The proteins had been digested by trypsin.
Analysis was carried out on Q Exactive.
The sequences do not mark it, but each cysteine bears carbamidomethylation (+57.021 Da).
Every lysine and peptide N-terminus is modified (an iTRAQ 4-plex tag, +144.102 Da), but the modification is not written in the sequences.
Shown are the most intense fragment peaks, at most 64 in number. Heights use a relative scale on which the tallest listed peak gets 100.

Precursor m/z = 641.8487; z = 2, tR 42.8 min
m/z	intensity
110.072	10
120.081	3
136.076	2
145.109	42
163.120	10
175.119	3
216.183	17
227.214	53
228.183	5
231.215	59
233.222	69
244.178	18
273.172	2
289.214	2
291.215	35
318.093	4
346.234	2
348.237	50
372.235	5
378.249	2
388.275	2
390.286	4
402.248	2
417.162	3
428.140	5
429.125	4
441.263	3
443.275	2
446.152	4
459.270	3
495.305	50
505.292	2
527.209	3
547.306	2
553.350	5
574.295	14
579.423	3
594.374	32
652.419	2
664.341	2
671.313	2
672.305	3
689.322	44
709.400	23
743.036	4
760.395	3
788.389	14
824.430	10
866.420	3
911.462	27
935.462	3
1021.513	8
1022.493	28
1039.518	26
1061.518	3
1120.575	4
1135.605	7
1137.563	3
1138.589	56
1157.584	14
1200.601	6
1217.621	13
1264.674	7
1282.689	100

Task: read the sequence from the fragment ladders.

Precursor (2+) at m/z 641.8487: neutral mass 1281.683 Da.

The y-ion series, read from the C-terminus, with a start of 19.018 (water plus a proton):
y1 291.215: +272.197 = K(+144.10)
y2 348.237: +57.022 = G
y3 495.305: +147.068 = F
y4 594.374: +99.069 = V
y5 709.400: +115.026 = D
y6 824.430: +115.030 = D
y7 911.462: +87.032 = S
y8 1039.518: +128.056 = Q
Gap from the last y ion to MH+: 243.17 = V with the terminal +144.10

b-ion ladder, read starting at the N-terminus, from a single proton (1.007):
b1 244.178: +243.171 = V with the terminal +144.10
b2 372.235: +128.057 = Q
b3 459.270: +87.035 = S
b4 574.295: +115.025 = D
b5 689.322: +115.027 = D
b6 788.389: +99.067 = V
b7 935.462: +147.073 = F
Step from the last b ion to MH+ less water: 329.22 = a gap that may be G + K(+144.10) (this step gives no order)

For the matched peptide, VQSDDVFGK, the calculated mass is 1281.681 Da.

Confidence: 99%
Marked peaks:
immonium F 120.081
tag ion 145.109
a1 216.183
b1 244.178
y1 291.215
SDD internal 318.093
y2 348.237
b2 372.235
SDDV internal 417.162
b3-H2O 441.263
QSDD internal 446.152
b3 459.270
y3 495.305
b4 574.295
y4 594.374
b5-H2O 671.313
b5 689.322
y5 709.400
a6 760.395
b6 788.389
y6 824.430
y7 911.462
b7 935.462
y8-H2O 1021.513
y8-NH3 1022.493
y8 1039.518
precursor 1282.689